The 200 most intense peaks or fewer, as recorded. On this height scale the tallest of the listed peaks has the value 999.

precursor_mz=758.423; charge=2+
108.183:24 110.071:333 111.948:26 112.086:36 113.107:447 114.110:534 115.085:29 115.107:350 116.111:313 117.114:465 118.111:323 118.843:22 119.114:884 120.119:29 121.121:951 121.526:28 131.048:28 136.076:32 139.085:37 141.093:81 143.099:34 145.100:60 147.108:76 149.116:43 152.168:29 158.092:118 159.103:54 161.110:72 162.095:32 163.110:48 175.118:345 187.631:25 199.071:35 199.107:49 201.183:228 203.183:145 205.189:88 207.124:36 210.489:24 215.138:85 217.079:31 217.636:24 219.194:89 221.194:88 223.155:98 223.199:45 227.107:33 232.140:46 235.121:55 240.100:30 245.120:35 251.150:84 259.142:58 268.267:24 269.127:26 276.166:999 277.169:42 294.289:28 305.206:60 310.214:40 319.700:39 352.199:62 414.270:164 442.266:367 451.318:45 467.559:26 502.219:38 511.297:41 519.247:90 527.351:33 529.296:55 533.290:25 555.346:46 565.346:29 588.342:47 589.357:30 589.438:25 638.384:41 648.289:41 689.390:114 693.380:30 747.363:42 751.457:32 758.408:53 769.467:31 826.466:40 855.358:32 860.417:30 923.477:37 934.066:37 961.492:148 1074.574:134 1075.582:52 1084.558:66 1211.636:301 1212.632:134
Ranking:
#1 (itraq8)-HITLVEQDTR	almost certain
PTMs: an iTRAQ 8-plex tag on the N-terminus
Elemental formula: C58[13C]7H110N19[15N]O21
Share of listed intensity explained: 68%
Backbone bonds with an ion: 7 of 9
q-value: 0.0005
Organism: Phaeodactylum tricornutum
Stretches of unproven order: T3-L4, Q7-D8
Identified fragments:
| m/z | ion |
|---|---|
| 276.17 | y2 |
| 121.12 | reporter ion |
| 119.11 | reporter ion |
| 114.11 | reporter ion |
| 117.11 | reporter ion |
| 113.11 | reporter ion |
| 442.27 | b1 |
| 115.11 | reporter ion |
| 175.12 | y1 |
| 110.07 | immonium H |
| 118.11 | reporter ion |
| 116.11 | reporter ion |
| 414.27 | a1 |
| 961.49 | y8 |
| 1074.57 | y9 |
| 158.09 | y1-NH3 |
| 519.25 | y4 |
| 215.14 | IT internal |
| 259.14 | y2-NH3 |
| 1075.58 | y9 isotope |
| 555.35 | b2 |
| 277.17 | y2 isotope |
| 747.36 | y6 |
| 638.38 | b3-H2O |
| 648.29 | y5 |
| 502.22 | y4-NH3 |
| 112.09 | immonium R-NH3 |
| 199.07 | DT-H2O internal |
| 527.35 | a2 |
| 217.08 | DT internal |
| 120.12 | reporter ion |

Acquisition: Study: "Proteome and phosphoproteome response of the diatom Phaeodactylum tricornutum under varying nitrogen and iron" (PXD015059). This one is from Phaeodactylum tricornutum. Conditions of this sample: material: cells. Proteolytic enzyme: trypsin. Spectrometer: LTQ Orbitrap Velos.